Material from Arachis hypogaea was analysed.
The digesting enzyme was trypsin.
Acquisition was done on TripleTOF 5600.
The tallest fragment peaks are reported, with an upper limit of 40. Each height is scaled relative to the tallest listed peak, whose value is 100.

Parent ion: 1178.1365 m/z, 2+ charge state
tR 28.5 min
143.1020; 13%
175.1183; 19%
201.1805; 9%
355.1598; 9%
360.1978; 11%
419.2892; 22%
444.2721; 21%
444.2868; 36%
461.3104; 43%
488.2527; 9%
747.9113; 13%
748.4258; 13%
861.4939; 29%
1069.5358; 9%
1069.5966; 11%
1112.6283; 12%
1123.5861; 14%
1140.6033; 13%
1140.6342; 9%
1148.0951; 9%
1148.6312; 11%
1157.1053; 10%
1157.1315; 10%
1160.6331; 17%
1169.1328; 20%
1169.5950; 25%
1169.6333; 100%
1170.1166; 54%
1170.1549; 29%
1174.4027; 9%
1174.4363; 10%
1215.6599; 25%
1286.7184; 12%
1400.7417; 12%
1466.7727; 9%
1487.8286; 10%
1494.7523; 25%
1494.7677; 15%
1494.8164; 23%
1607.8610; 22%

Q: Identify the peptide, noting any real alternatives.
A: (itraq8)-RPFYSNAPQEIFIQQGR (very high)

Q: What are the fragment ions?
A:
m/z 1169.6333: precursor-NH3^2
m/z 461.3104: b1
m/z 861.4939: y7
m/z 1215.6599: y10
m/z 1607.8610: b11
m/z 1169.1328: precursor-H2O^2
m/z 175.1183: y1
m/z 1494.7677: b10
m/z 1123.5861: b7-NH3
m/z 1140.6033: b7
m/z 1400.7417: y12
m/z 360.1978: y3
m/z 488.2527: y4
m/z 355.1598: internal PQE
m/z 1466.7727: a10

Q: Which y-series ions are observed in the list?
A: y1, y3, y4, y7, y10 and y12.